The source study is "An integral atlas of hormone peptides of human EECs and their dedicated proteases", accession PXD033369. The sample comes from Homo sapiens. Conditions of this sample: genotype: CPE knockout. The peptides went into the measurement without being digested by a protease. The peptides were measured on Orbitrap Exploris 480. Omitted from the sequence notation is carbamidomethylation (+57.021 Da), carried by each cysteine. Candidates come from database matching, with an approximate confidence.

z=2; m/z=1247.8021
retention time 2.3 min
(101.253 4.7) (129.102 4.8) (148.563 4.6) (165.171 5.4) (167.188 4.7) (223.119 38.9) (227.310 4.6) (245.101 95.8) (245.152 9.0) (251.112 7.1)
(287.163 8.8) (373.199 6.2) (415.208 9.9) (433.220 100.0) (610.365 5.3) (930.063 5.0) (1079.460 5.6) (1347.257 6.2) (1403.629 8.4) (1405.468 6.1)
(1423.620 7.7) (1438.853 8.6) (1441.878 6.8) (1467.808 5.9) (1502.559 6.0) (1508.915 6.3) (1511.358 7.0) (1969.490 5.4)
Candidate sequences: unknown